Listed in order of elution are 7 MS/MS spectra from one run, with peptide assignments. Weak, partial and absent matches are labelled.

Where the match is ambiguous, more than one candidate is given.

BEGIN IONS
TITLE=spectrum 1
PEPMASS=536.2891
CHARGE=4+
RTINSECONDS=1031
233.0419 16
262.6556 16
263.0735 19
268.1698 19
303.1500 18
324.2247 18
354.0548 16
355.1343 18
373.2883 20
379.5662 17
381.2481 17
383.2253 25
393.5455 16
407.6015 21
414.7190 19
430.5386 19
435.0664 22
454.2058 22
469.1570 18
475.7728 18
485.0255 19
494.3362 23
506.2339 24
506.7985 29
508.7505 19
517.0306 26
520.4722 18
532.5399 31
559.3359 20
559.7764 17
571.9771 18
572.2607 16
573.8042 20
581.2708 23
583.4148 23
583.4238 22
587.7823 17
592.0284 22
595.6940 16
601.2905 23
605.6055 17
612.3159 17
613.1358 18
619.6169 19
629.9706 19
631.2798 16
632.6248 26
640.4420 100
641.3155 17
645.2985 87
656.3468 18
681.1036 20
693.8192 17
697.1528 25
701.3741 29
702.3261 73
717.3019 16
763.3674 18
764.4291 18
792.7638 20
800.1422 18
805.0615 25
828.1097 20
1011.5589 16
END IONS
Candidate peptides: {"GAHIKHNEETGDNVGPLIIK": 0.90}
Molecular formula: C93H152N28O30
Monoisotopic mass: 2141.1229 Da
Mass error: +2.0 ppm
Share of listed intensity explained: 27%
Bonds covered: 7 of 19
Protein: CDGSH iron-sulfur domain-containing protein 1 (Cisd1, Q91WS0)
Peak labels:
373.2883 → y3
583.4148 → y5
640.4420 → y6
508.7505 → b9++
587.7823 → b11++
645.2985 → b12++
430.5386 → b12+++
702.3261 → b13++
693.8192 → b13-NH3++
381.2481 → internal GPLI

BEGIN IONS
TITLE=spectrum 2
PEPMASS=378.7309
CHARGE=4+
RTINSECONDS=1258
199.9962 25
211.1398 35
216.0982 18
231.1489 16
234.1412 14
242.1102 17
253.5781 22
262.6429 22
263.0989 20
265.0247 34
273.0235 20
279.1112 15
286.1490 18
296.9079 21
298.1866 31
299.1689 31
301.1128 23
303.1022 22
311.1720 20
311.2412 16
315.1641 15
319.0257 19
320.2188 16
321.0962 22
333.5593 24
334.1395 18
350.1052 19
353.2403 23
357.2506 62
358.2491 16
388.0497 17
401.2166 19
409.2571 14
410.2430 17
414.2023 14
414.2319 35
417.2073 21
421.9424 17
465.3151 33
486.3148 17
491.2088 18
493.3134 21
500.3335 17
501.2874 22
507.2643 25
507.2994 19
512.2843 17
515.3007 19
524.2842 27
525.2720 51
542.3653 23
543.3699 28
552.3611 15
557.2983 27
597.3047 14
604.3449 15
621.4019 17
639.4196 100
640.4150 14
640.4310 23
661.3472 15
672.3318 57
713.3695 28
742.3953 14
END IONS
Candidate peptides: {"IQGLKDFAPGKPLK": 0.90}
Molecular formula: C71H118N18O18
Monoisotopic mass: 1510.8871 Da
Mass error: +4.8 ppm
Share of listed intensity explained: 15%
Bonds covered: 4 of 13
Protein: Aconitate hydratase, mitochondrial (Aco2, Q99KI0)
Peak labels:
357.2506 → y3
542.3653 → y5
639.4196 → y6
320.2188 → y6++
299.1689 → b3

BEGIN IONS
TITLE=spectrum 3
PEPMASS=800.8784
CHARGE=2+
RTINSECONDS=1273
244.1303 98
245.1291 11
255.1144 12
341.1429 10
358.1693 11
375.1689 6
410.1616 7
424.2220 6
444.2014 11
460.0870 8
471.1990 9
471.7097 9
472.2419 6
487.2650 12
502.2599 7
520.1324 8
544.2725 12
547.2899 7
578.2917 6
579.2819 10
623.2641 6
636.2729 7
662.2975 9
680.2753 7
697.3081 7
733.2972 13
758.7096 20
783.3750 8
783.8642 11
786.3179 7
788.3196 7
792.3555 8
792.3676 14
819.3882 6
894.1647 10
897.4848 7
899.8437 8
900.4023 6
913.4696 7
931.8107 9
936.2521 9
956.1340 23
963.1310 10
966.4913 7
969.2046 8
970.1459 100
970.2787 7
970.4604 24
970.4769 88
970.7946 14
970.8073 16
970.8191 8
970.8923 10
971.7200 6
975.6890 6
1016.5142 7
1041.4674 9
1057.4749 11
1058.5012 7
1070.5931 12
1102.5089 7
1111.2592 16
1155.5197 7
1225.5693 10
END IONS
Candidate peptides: {"SPYSYSTTAVVSNPQ": 0.90}
Molecular formula: C70H105N17O26
Monoisotopic mass: 1599.7417 Da
Mass error: +0.4 ppm
Share of listed intensity explained: 20%
Bonds covered: 4 of 14
Protein: Transthyretin (Ttr, P07309)
Peak labels:
244.1303 → y2
358.1693 → y3
544.2725 → y5
786.3179 → b7
1057.4749 → b10
341.1429 → y3-NH3
1225.5693 → b12-H2O
792.3676 → parent-NH3++

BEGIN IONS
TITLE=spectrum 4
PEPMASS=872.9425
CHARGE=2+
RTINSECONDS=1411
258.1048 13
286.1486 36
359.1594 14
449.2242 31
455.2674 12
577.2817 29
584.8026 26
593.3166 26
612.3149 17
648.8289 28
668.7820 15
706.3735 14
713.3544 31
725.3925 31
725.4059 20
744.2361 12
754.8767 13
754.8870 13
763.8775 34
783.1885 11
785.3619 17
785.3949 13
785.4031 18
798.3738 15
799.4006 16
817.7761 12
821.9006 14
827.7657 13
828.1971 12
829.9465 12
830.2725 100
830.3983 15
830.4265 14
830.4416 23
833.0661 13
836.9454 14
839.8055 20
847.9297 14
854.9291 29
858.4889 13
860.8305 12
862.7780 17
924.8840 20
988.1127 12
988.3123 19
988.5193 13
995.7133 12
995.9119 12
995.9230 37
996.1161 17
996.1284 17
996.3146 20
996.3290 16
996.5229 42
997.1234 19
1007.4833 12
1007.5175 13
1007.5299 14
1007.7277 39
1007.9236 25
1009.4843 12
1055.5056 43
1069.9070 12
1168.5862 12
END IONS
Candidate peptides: {"REPQTLDSQIQETSI": 0.99}
Molecular formula: C72H121N21O29
Monoisotopic mass: 1743.8639 Da
Mass error: +3.7 ppm
Share of listed intensity explained: 27%
Bonds covered: 8 of 14
Protein: Microtubule-associated protein 4 (Map4, P27546)
Peak labels:
449.2242 → y4
577.2817 → y5
286.1486 → b2
612.3149 → b5
725.3925 → b6
1055.5056 → b9
1168.5862 → b10
584.8026 → b10++
648.8289 → b11++
713.3544 → b12++
763.8775 → b13++
754.8767 → b13-H2O++
798.3738 → b14-H2O++

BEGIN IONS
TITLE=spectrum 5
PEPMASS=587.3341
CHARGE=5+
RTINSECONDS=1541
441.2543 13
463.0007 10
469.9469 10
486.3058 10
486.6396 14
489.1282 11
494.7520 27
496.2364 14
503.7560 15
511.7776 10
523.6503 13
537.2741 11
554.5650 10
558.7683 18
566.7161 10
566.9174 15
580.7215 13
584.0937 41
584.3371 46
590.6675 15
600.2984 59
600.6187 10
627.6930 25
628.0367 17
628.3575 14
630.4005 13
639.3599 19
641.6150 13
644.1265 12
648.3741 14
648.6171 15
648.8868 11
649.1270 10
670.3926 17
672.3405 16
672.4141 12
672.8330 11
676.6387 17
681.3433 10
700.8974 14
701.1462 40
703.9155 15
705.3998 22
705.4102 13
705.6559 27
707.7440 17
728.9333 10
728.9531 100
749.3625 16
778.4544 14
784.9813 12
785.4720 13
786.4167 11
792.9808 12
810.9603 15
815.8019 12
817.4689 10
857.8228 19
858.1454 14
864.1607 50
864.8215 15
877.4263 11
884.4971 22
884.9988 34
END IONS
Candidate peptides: {"NKELDPVQKLFVDKIREYKSKRQA": 0.90}
Molecular formula: C131H218N38O38
Monoisotopic mass: 2931.6294 Da
Mass error: +1.6 ppm
Share of listed intensity explained: 17%
Bonds covered: 6 of 23
Protein: ATP synthase peripheral stalk subunit F6, mitochondrial (Atp5pf, P97450)
Peak labels:
703.9155 → y11++
810.9603 → y13++
627.6930 → y15+++
670.3926 → y16+++
778.4544 → y19+++
600.2984 → b5
884.4971 → b15++
884.9988 → b15++ iso1

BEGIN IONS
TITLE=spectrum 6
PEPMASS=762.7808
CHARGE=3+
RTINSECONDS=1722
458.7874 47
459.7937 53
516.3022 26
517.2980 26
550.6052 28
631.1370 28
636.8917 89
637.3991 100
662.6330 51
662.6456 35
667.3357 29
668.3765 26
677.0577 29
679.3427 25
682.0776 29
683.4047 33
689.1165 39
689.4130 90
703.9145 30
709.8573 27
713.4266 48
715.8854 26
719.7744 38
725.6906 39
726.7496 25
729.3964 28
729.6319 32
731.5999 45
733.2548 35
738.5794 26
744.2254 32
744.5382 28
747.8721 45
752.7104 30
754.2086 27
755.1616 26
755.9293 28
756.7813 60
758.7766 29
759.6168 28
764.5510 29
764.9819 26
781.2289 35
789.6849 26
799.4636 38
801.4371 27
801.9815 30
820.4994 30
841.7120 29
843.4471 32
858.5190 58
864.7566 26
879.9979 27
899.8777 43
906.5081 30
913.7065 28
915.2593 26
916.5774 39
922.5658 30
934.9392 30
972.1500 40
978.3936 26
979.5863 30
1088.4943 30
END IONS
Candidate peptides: {"[+42.0106]-SLSNKLTLDKLDVKGKRVVM": 0.60}
Peak labels:
689.4130 → y6
916.5774 → y8
458.7874 → y8++
516.3022 → y9++
636.8917 → y11++
799.4636 → b14++
756.7813 → parent-H2O+++
637.3991 → y11++ iso1

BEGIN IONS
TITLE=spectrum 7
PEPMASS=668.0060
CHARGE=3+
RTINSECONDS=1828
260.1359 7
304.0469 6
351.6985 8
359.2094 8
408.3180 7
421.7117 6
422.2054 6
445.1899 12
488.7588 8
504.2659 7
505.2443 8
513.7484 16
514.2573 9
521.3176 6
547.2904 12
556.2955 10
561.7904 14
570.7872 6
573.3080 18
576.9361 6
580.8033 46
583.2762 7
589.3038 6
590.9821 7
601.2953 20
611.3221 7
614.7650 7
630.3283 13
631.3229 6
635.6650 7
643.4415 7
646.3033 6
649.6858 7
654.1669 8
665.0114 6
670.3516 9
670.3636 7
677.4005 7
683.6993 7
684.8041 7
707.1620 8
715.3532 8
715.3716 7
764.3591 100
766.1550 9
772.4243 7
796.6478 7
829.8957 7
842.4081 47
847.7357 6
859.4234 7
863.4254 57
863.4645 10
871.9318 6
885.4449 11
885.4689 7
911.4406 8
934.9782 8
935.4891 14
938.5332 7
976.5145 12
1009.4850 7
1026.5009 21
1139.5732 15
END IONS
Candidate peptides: {"MKVDVGPDPSLVYRPDVD": 0.99}
Molecular formula: C88H140N22O29S
Monoisotopic mass: 2000.9877 Da
Mass error: +4.2 ppm
Share of listed intensity explained: 60%
Bonds covered: 12 of 17
Protein: Inositol oxygenase (Miox, Q9QXN5)
Peak labels:
445.1899 → y4
601.2953 → y5
764.3591 → y6
863.4254 → y7
976.5145 → y8
488.7588 → y8++
580.8033 → y10++
715.3532 → y13++
871.9318 → y16++
359.2094 → b3
573.3080 → b5
630.3283 → b6
842.4081 → b8
421.7117 → b8++
1026.5009 → b10
513.7484 → b10++
1139.5732 → b11
885.4449 → b16++
934.9782 → b17++
583.2762 → y5-H2O
1009.4850 → b10-NH3
505.2443 → b10-NH3++
611.3221 → b12-NH3++

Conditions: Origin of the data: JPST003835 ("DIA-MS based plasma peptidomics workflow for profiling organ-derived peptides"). Sample species: Mus musculus. The sample: material: kidney; extract: endogenous peptide extract. Digestion enzyme: none used. The experiment used timsTOF HT as its mass spectrometer.